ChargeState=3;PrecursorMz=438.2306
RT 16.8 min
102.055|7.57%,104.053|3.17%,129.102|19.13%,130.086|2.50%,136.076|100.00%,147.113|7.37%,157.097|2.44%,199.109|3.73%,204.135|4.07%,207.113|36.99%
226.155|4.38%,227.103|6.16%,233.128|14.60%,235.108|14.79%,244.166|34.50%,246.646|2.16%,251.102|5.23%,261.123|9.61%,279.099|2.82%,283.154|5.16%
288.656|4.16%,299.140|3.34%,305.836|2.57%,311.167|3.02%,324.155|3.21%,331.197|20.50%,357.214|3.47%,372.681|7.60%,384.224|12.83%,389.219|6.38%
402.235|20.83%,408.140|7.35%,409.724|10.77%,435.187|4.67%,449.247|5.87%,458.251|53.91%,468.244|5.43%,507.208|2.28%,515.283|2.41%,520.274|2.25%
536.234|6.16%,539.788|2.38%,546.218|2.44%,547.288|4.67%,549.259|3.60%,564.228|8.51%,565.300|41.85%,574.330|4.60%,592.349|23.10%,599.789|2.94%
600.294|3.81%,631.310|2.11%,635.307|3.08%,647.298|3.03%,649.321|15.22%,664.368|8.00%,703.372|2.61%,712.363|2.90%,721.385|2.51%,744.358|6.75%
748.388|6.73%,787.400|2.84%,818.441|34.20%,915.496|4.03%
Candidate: IKDYEVYASPK
Est. probability: 0.99
Calculated mass: 1311.6711 Da
Source protein: Beta-galactosidase (Amuc_1686, B2UM60)
Protein positions: 764-774
Taxon: Akkermansia muciniphila
Measured neutral mass: 1311.670 Da
What each peak is: 102.055 immonium E, 129.102 y1-18, 130.086 y1-17, 136.076 immonium Y, 147.113 y1, 157.097 y3-18^2, 207.113 YA-28 internal, 226.155 y2-18, 235.108 YA internal, 244.166 y2, 251.102 DY-28 internal, 279.099 DY internal, 283.154 y5^2, 331.197 y3, 357.214 b3, 384.224 y4-18, 402.235 y4, 408.140 DYE internal, 507.208 DYEV internal, 520.274 b4, 536.234 KDYE internal, 547.288 y5-18, 565.300 y5, 631.310 b5-18, 649.321 b5, 664.368 y6, 748.388 b6

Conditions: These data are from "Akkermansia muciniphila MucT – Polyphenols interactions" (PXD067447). Species: Akkermansia muciniphila ATCC BAA-835. Experimental condition: strain: MucT (ATCC BAA-835); material: cells; medium: basal medium; treatment: vehicle control; time: 12 h. The protein sample was treated with trypsin for digestion. Acquired on Orbitrap Exploris 480 with HCD.